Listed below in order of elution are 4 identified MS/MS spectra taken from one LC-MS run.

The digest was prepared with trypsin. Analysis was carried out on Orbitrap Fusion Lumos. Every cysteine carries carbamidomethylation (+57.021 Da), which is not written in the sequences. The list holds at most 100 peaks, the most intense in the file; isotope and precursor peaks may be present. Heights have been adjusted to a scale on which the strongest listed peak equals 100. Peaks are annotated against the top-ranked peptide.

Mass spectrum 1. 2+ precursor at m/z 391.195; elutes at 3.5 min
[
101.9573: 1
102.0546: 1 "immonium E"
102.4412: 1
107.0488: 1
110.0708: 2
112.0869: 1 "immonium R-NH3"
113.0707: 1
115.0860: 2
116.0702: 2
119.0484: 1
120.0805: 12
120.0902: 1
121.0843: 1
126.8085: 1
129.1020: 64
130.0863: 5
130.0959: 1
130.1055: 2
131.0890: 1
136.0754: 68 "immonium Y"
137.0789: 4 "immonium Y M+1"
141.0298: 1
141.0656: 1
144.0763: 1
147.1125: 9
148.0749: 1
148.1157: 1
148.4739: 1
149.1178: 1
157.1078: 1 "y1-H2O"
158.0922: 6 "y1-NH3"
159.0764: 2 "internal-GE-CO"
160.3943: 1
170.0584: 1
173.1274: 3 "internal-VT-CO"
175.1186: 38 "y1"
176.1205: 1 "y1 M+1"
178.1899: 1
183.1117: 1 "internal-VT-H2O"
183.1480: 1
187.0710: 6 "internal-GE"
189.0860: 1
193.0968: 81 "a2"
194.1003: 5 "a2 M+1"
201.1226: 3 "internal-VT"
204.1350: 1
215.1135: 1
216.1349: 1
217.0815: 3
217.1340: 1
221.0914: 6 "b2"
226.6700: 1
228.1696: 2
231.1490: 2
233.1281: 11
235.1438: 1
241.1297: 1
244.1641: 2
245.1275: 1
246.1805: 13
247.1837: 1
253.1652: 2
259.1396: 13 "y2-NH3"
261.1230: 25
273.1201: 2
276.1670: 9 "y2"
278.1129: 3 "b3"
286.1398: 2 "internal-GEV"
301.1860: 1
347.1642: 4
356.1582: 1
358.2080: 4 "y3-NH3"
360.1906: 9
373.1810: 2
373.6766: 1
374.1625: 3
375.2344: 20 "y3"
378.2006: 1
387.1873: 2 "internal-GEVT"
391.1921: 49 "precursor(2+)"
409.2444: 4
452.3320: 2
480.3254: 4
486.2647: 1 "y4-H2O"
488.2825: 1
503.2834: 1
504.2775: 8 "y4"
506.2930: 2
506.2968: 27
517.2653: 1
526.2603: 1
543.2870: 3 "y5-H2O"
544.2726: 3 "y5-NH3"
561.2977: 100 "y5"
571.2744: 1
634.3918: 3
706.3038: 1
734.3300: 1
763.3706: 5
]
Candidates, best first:
1. GYGEVTR (firm)
Theoretical neutral mass: 780.3766 Da

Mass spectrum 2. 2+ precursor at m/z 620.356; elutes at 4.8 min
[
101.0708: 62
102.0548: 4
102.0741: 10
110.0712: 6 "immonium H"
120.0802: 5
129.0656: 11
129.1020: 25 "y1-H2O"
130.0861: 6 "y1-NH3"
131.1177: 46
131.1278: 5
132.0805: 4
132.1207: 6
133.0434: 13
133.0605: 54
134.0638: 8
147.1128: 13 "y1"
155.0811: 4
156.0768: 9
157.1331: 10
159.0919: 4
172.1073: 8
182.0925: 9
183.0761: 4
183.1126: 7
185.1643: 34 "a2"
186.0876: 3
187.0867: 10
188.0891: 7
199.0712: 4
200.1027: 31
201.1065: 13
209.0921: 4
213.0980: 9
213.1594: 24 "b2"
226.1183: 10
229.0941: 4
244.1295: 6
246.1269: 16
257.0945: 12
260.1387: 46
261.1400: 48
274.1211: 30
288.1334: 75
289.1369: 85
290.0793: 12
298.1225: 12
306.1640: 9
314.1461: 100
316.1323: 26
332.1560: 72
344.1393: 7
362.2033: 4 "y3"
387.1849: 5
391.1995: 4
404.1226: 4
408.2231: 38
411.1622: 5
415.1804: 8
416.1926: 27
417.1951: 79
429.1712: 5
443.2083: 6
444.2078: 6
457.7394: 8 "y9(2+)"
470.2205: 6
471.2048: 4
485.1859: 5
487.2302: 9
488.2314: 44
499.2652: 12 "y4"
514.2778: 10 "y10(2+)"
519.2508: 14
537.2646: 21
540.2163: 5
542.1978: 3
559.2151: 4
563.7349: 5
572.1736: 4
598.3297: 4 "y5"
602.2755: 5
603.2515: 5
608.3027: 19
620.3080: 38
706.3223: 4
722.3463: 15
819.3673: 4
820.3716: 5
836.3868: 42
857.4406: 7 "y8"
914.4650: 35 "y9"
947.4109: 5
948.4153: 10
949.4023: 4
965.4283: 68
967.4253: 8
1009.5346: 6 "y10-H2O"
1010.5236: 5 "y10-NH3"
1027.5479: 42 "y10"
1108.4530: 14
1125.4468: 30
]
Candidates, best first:
1. IVLGGTTVHNTK (good)
Theoretical neutral mass: 1238.6983 Da

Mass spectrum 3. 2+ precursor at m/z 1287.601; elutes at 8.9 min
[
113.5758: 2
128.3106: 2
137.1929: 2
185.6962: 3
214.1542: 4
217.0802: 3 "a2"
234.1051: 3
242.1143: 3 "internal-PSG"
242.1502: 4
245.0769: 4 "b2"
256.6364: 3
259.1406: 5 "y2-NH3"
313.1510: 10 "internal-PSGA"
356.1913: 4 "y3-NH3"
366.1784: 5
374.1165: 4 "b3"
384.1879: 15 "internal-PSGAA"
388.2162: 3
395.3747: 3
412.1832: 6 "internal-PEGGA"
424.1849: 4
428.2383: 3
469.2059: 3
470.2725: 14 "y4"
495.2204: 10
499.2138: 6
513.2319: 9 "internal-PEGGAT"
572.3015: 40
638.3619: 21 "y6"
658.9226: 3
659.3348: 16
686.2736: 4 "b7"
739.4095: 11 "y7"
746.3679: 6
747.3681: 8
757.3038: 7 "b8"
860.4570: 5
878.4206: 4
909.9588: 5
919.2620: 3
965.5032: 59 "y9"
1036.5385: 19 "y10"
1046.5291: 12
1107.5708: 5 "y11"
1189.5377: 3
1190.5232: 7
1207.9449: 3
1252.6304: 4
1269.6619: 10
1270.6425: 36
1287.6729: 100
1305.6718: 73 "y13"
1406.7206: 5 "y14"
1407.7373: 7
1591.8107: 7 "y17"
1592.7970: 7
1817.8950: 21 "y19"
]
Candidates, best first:
1. DEEPSGAAPEGGATPTAAPETPAPPTR (firm)
Theoretical neutral mass: 2573.1882 Da

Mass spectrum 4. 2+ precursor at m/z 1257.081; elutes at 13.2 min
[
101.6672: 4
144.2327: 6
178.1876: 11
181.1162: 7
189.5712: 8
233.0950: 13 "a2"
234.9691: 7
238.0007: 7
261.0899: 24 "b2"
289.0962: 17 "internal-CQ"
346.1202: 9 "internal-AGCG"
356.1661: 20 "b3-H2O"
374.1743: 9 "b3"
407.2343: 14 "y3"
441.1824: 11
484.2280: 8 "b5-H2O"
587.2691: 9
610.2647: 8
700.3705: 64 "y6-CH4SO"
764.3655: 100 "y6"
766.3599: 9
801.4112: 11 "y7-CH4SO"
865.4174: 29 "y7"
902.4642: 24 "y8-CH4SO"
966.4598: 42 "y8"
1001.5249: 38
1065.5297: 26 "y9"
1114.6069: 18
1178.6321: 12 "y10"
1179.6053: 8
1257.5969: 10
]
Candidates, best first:
1. EMLAGCGAGTCQVIVTTPMEM[Oxidation]LK (good)
2. EMLAGCGAGTCQVIVTTPM[Oxidation]EMLK (speculative)
These differ only in where the modification sits.
Theoretical neutral mass: 2512.1504 Da